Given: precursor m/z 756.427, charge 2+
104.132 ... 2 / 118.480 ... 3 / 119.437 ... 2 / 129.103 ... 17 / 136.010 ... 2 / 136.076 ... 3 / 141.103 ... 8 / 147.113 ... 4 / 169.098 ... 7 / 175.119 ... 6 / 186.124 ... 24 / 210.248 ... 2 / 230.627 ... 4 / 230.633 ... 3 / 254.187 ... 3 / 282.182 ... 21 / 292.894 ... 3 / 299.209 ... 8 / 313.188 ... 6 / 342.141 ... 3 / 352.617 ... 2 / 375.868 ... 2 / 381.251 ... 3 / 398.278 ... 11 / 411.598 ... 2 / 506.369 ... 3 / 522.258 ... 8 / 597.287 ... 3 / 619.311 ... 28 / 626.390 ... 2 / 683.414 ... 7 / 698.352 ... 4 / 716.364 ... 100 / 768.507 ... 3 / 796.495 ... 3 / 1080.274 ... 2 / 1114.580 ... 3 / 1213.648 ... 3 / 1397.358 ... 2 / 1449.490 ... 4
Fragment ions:
716.36	y(6)
619.31	y(5)
282.18	b(2)-NH3
129.10	y(1)-H2O
398.28	b(3)
522.26	y(4)
299.21	b(2)
683.41	b(6)
698.35	y(6)-H2O
147.11	y(1)
136.08	Imm-Y
381.25	b(3)-NH3
1114.58	y(10)
1213.65	y(11)
796.50	b(7)
626.39	b(5)
What it could be:
- LK(+57.02)VLDGIPPPYDK [toss-up]
- (+57.02)-LKVLDGIPPPYDK [long shot]
These differ only in where the modification sits.
Precursor neutral mass: 1510.839 Da

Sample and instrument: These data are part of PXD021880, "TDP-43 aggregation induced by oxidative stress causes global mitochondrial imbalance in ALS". Material from Mus musculus was analysed. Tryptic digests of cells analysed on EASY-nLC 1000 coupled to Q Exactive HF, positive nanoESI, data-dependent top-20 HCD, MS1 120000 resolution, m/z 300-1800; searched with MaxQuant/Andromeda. For digestion, trypsin was used. What were the spectra measured on? Q Exactive HF. Where isotope peaks gave a fragment's charge, it was converted to its singly charged m/z.